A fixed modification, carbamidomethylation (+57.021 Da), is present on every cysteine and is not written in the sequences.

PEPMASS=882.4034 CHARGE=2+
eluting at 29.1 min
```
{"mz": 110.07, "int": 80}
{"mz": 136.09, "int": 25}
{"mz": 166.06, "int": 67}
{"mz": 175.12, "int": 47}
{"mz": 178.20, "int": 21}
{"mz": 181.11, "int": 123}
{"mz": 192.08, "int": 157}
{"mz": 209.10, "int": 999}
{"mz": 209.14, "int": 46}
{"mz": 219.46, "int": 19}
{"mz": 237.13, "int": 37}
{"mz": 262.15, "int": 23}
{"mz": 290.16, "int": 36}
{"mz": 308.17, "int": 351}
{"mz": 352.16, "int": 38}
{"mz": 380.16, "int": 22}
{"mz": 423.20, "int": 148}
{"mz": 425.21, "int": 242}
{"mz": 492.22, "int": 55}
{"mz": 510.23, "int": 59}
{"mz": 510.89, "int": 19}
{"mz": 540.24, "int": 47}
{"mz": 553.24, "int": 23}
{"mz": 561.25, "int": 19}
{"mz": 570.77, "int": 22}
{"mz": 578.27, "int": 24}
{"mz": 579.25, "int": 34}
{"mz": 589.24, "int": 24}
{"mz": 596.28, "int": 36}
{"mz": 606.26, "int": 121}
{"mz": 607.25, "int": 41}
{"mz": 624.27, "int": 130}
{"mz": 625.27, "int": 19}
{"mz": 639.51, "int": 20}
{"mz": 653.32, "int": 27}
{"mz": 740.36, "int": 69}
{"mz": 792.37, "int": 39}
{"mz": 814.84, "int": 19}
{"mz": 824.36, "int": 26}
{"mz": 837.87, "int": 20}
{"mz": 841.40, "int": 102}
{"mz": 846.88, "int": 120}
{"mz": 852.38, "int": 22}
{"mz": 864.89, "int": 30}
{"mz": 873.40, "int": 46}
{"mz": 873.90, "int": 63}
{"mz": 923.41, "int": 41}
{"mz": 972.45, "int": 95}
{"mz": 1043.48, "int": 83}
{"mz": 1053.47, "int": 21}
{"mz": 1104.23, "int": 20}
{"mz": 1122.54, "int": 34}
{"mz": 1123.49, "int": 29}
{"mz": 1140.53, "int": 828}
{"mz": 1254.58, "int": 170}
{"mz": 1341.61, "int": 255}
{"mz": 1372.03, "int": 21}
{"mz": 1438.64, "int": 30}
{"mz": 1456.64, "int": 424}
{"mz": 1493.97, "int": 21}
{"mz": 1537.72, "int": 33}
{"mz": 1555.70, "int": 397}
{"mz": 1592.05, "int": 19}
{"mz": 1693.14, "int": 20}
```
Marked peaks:
175.12,y1 +R
262.15,y2 +S
425.21,y3 +Y
540.24,y4 +D
653.32,y5 +L
740.36,y6 +S
841.40,y7 +T
972.45,y8 +M
1043.48,y9 +A
1140.53,y10 +P
570.77,y10²⁺
1254.58,y11 +N
1341.61,y12 +S
1456.64,y13 +D
1555.70,y14 +V
846.88,y15²⁺ +H
209.10,b2 +AH
308.17,b3 +V
423.20,b4 +D
510.23,b5 +S
624.27,b6 +N
792.37,b8 +PA
923.41,b9 +M
1438.64,y13-H2O
837.87,y15-H2O²⁺
290.16,b3-H2O
492.22,b5-H2O
606.26,b6-H2O
181.11,a2
596.28,a6
873.40,precursor-H2O²⁺
873.90,precursor-NH3²⁺
209.14,internal HV-CO
237.13,internal HV
352.16,internal HVD
110.07,immonium H
Best candidate: AHVDSNPAMTSLDYSR (confidence 99%)
Monoisotopic mass: 1762.7944 Da | Explained intensity: 87% | Neutral mass: 1762.792 Da | Order taken from the database: none

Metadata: Recorded for this sample: run type: standard. Fragmentation used: HCD. Source: synthetic peptides.